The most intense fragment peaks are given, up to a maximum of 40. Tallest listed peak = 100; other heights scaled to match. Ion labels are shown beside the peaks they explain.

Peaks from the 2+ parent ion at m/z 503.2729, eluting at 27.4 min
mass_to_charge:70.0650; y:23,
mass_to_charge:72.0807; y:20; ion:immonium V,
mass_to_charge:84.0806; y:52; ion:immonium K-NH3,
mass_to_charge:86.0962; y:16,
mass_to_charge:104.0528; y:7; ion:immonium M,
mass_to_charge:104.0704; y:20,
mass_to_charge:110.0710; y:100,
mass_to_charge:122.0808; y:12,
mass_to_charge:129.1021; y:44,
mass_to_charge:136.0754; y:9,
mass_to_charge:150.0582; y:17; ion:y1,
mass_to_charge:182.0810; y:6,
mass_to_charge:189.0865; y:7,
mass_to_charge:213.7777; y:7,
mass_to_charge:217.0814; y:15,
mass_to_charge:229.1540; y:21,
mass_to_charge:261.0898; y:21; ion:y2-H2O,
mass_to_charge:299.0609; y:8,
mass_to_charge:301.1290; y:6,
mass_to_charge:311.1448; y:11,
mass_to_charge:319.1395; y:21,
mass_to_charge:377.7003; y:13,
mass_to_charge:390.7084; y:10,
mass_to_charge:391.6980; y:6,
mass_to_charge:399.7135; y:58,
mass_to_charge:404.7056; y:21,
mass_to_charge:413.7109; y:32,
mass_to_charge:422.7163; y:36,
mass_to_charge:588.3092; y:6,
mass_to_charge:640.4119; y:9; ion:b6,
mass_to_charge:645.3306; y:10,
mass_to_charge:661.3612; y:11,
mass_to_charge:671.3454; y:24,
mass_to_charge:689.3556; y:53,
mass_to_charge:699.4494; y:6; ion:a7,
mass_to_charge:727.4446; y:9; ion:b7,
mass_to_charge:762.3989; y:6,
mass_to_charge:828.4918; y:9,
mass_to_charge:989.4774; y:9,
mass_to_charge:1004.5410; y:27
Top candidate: KVKGQVSEM
Assignment confidence: 90%
Mods: none; Calculated mass: 1004.5325 Da; Bond coverage: 3 of 8; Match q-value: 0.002; Residues whose order the peaks leave open: K1-V6

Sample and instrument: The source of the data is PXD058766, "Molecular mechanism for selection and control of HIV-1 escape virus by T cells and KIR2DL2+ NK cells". Species listed for the study: Homo sapiens and Human immunodeficiency virus 1. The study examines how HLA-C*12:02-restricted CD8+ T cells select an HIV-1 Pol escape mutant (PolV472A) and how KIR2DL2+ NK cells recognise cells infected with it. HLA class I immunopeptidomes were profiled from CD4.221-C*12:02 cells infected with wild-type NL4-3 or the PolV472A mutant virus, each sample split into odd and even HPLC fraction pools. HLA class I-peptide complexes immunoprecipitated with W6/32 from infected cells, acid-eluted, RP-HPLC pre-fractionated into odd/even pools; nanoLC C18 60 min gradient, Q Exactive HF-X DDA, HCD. Conditions of this sample: strain: CD4.221-C*12:02; material: B lymphoblastoid cells; treatment: HIV-1 NL4-3 infection; genotype: virus wild type; time: 3 days post infection; extract: HLA class I peptides (W6/32 immunoprecipitation); fraction: even fraction pool. Digestion: none; peptides measured without protease treatment.